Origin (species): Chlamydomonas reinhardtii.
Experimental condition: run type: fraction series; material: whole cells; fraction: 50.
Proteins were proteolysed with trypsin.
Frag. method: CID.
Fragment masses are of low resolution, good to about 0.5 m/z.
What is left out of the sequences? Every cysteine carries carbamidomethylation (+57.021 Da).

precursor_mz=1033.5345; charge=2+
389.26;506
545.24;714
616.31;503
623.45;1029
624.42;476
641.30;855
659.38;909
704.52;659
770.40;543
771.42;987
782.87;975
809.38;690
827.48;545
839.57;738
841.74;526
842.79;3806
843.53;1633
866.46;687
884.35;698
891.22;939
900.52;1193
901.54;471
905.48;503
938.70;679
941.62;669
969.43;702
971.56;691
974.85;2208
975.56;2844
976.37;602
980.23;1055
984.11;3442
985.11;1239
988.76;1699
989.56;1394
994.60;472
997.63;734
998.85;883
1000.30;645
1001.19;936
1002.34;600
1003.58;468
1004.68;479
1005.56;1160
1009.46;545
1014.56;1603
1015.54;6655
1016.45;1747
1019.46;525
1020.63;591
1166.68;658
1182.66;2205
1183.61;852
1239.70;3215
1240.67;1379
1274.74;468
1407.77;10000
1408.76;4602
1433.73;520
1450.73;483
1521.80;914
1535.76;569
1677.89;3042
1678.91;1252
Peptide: ALTASSQPAGPGGAGGGLARPTTA
Confidence in the match: 0.99
Modifications: none
Elemental formula: C86H144N28O31
Monoisotopic mass: 2065.0552 Da
Precursor mass error: -0.4 ppm
Intensity explained: 52%
Bonds covered: 12 of 23
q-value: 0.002
Observed mass: 2065.054 Da
Peptide ends: one end was not made by the enzyme
Order taken from the database: A1-L2, A4-S6, P8-A9, P11-G13, G16-L18, P21-A24
Peak identities: 1407.77 = y17, 1408.76 = y17 M+1, 1239.70 = y15, 1677.89 = b20, 1182.66 = y14, 843.53 = y9, 1240.67 = y15 M+1, 1678.91 = b20 M+1, 900.52 = y10, 980.23 = b23-H2O(2+), 891.22 = y21(2+), 1521.80 = b19, 659.38 = b7, 641.30 = b7-H2O, 1183.61 = y14 M+1, 839.57 = b20(2+), 545.24 = y5, 884.35 = b10, 971.56 = y11, 809.38 = b9-H2O, 866.46 = b10-H2O, 941.62 = y22(2+), 704.52 = y17(2+), 1166.68 = b14, 1020.63 = b12-H2O, 1535.76 = y18, 827.48 = b9, 1433.73 = b18-NH3, 389.26 = y4, 616.31 = y6, 1450.73 = b18, 901.54 = y10 M+1